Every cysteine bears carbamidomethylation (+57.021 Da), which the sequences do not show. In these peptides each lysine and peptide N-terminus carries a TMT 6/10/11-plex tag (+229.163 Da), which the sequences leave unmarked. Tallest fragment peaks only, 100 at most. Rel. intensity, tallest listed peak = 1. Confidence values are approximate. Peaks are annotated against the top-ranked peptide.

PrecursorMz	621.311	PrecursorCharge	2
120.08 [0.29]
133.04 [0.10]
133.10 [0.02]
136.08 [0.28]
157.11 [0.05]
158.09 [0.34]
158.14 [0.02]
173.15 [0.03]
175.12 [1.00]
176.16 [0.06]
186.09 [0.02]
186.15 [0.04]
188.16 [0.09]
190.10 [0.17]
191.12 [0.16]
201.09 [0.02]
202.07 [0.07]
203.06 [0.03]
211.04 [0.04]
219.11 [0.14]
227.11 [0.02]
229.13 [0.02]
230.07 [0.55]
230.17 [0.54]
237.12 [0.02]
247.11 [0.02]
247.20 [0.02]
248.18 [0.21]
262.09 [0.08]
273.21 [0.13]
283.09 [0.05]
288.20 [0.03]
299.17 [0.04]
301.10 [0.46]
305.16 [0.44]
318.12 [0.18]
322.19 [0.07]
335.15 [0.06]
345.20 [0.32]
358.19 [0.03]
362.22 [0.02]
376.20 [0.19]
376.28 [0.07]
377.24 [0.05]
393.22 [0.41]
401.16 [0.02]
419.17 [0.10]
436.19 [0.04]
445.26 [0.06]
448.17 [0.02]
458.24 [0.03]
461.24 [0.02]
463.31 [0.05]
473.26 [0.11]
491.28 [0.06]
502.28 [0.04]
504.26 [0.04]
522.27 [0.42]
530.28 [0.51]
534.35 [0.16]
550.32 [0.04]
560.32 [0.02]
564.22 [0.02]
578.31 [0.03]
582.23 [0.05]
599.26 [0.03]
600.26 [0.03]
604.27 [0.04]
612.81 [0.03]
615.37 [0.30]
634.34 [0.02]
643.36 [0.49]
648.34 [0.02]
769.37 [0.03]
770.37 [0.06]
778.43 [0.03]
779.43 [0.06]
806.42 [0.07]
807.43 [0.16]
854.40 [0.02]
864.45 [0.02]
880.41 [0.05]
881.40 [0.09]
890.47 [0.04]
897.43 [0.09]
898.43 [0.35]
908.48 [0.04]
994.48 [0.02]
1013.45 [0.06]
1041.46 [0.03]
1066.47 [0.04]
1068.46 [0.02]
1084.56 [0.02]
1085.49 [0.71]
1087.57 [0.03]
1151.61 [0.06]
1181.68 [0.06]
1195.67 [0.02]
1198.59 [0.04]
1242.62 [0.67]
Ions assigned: imm. C(cam) (133.04) | imm. Y (136.08) | y1-H2O (157.11) | y1-NH3 (158.09) | y1 (175.12) | whole tag (230.17) | internal-QGI (299.17) | y2-NH3 (318.12) | y2 (335.15) | b1 (345.20) | y3-NH3 (419.17) | y3 (436.19) | a2 (445.26) | b2 (473.26) | a3 (502.28) | b3 (530.28) | y4-NH3 (582.23) | y4 (599.26) | a4 (615.37) | b4 (643.36) | y6 (769.37) | a5 (778.43) | b5 (806.42) | y7 (897.43)
What it could be:
- DQGIYTCR (prob. 0.99)
Mods: only the fixed ones
Formula: C49[13C]4H85N14[15N]O17S
Monoisotopic mass: 1240.6073 Da
Bond coverage: 7 of 7
Observed mass: 1240.607 Da
Order not fixed by the main ion series: none

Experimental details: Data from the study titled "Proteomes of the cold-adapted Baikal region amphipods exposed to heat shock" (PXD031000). The sample: organism: Eulimnogammarus cyaneus; material: whole body; mixed conditions: heat shock (24.6 °C, 24 h), control 6 °C before and after exposition, pooled reference. Proteins were subjected to digestion with trypsin. What were the spectra measured on? Q Exactive. The software merged each recognised isotope cluster into one peak at charge 1.